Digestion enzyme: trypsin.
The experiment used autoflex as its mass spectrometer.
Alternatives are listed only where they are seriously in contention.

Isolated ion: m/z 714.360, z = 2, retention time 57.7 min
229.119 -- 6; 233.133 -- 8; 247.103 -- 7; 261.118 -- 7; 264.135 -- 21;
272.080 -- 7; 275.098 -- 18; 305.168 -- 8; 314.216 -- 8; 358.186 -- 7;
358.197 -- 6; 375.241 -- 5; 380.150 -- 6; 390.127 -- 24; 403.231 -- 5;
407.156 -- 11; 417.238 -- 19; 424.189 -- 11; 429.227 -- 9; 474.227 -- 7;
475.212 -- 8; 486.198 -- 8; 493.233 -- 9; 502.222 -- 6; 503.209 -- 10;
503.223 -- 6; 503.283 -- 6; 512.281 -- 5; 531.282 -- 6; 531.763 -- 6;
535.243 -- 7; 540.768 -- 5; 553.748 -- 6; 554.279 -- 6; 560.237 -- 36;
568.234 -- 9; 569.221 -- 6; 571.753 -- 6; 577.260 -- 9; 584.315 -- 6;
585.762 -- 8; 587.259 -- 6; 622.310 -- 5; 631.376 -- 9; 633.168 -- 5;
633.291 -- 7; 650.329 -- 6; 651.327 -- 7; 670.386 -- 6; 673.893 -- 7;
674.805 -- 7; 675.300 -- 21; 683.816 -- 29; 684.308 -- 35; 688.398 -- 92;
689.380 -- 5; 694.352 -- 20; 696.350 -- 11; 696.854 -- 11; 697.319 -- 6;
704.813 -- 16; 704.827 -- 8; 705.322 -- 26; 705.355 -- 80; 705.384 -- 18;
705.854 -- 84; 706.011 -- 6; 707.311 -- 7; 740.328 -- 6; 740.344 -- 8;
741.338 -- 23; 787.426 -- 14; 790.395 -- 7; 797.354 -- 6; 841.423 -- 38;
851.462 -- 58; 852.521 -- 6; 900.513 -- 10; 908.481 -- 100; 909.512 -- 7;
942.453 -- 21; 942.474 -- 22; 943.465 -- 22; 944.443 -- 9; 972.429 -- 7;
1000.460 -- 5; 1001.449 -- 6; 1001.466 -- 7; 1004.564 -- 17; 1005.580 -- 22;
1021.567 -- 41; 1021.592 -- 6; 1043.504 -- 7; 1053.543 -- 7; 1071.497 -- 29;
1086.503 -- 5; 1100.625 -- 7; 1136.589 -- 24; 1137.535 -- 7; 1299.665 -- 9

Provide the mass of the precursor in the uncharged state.
Computed: 1426.705 Da. Method: (m/z − 1.00728) × 2.

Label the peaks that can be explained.
mz,ion
229.12,internal DL
264.14,a2+
390.13,b3-NH3+
407.16,b3+
503.21,b4-NH3+
560.24,b5-NH3+
577.26,b5+
631.38,y5+
650.33,y11++
670.39,y6-H2O+
688.40,y6+
705.36,parent-H2O++
705.85,parent-NH3++
740.33,b6+
851.46,y7+
908.48,y8+
1021.57,y9+
1136.59,y10+
1299.67,y11+

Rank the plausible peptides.
QYDLGYGTLLER (secure)

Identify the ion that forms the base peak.
That's y8+ at m/z 908.481, in other words the last 8 residues (GYGTLLER), charge 1+.

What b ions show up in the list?
b3, b5 and b6.